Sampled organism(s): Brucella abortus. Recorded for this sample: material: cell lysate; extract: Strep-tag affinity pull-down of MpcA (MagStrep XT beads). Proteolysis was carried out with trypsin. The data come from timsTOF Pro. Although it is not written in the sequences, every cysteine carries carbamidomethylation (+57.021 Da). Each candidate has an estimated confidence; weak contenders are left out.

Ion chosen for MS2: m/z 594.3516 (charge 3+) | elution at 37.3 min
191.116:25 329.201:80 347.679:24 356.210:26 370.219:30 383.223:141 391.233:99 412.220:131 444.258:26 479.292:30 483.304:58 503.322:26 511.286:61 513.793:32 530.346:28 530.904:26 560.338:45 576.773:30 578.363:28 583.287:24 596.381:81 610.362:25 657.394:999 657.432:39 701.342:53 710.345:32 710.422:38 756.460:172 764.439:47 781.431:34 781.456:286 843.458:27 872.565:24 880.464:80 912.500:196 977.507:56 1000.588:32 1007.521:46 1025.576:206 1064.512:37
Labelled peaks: 503.322 = y5+ | 560.338 = y6+ +G | 657.394 = y7+ +P | 329.201 = y7++ | 756.460 = y8+ +V | 1000.588 = y10+ +MI | 596.381 = b6+ | 710.422 = b7+ +N | 781.456 = b8+ +A | 391.233 = b8++ | 912.500 = b9+ +M | 1025.576 = b10+ +I | 370.219 = y8-NH3++ | 479.292 = b5-H2O+ | 578.363 = b6-H2O+ | 764.439 = b8-NH3+ | 412.220 = internal PTVN | 511.286 = internal PGSGLV
Candidate peptides:
1) KVAPTVNAMIVPGSGLVK [90%]
Modified residues: none; Molecular formula: C80H141N21O22S; Matched intensity: 74%; Bonds covered: 8 of 17; From protein: 3-isopropylmalate dehydratase large subunit (leuC, Q57AZ0); Position in protein: 369-386; Organism: Brucella abortus; Observed mass: 1780.033 Da; Stretches of unproven order: K1-V6, S14-K18